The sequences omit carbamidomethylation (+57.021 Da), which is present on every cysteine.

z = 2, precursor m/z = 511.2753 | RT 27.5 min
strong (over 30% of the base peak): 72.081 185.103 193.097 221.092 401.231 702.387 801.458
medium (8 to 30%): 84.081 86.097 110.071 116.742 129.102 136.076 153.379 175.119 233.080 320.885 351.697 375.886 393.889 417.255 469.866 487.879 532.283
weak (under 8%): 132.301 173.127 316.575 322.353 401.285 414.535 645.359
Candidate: GYVGLDNKR
Reliability: very high
Modified residues: none
Elemental formula: C44H72N14O14
Monoisotopic mass: 1020.5352 Da
Intensity explained: 67%
Cleavages seen: 6 of 8
Organism: Bacillus atrophaeus
Order not shown by the fragments: G1-Y2, N7-K8
What each peak is: 72.081 is imm(V), 84.081 is imm(K-NH3), 86.097 is imm(L/I), 136.076 is imm(Y), 175.119 is y1, 193.097 is a2, 221.092 is b2, 351.697 is y6++, 401.231 is y7++, 417.255 is y3, 532.283 is y4, 645.359 is y5, 702.387 is y6, 801.458 is y7

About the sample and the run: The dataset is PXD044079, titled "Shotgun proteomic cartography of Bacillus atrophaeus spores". Sample species: Bacillus atrophaeus ATCC 9372. Sample conditions: strain: ATCC 9372; material: spores; extract: SDS-PAGE single band, trypsin digest. Proteolytic enzyme: trypsin. The spectra were recorded on Q Exactive HF.